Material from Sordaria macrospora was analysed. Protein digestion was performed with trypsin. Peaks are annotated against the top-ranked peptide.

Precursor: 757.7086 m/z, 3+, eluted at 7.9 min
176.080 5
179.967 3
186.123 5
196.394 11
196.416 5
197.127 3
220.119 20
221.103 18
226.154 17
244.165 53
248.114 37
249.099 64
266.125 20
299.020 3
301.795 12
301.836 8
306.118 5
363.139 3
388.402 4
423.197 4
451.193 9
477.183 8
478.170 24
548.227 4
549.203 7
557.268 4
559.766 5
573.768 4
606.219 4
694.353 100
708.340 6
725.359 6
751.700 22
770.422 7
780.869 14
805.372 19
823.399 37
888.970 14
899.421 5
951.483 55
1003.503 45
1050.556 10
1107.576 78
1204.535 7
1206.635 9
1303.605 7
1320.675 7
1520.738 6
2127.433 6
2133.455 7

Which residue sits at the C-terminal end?
K, that is, lysine.

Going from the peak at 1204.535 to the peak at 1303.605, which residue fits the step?
The residue matching the gap of 99.070 is valine (V), residue mass 99.068.

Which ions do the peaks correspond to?
* 244.165 = y2
* 249.099 = b2
* 306.118 = b3
* 363.139 = b4
* 478.170 = b5
* 549.203 = b6
* 606.219 = b7
* 805.372 = b9
* 1204.535 = b13
* 1303.605 = b14
* 780.869 = b16++
* 226.154 = y2-H2O
* 694.353 = y7-NH3
* 823.399 = y8-NH3
* 951.483 = y9-NH3
* 1050.556 = y10-NH3
* 1107.576 = y11-NH3
* 1206.635 = y12-NH3
* 1320.675 = y13-NH3
* 725.359 = y14-NH3++
* 888.970 = y18-NH3++
* 1003.503 = y21-NH3++
* 221.103 = a2
* 751.700 = p-H2O+++
* 186.123 = int GK

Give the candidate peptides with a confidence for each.
1. [Gln->pyro-Glu]-QHGGDAGKAENVGVKEPQNGAPK (99%)

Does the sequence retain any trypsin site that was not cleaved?
The chain stayed uncut after K8 and K15, which makes 2.

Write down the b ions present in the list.
b2, b3, b4, b5, b6, b7, b9, b13, b14 and b16.

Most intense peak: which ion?
Peak m/z 694.353 -> y7-NH3: the last 7 residues (PQNGAPK), charge 1+ after loss of ammonia.